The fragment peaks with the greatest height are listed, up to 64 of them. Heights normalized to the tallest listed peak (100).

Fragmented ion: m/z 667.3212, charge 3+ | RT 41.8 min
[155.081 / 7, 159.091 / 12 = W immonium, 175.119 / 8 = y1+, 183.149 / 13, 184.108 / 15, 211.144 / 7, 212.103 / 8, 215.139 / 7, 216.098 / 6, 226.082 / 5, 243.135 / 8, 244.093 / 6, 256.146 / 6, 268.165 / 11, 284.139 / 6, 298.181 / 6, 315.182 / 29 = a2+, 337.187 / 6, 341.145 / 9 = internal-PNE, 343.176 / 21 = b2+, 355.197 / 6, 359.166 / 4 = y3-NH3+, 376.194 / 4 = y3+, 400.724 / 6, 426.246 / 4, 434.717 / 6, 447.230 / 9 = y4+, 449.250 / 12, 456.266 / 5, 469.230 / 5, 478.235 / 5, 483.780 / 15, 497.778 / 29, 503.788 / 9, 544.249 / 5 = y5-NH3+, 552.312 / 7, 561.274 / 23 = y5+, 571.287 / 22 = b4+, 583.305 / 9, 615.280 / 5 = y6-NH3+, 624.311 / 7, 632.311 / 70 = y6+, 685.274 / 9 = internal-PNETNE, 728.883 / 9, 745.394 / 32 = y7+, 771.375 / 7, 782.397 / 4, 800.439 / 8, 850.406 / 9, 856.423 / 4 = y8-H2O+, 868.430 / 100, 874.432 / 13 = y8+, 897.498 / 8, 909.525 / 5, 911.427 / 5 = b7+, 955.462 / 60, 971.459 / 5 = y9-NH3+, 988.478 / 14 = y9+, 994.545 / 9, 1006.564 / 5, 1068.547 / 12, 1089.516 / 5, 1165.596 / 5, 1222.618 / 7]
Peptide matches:
- [Carbamidomethyl]-VWLDPNETNEIANANSR [favoured, 70%]

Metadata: The sample originates from Homo sapiens. Conditions of this sample: strain: HEK293T; material: cells; treatment: paclitaxel (mitotic arrest); time: mitosis; medium: DMEM with 10% fetal bovine serum; extract: anti-FLAG immunoprecipitation, in-gel digest. For digestion, trypsin was used. MS instrument: Q Exactive HF | fragmentation: HCD.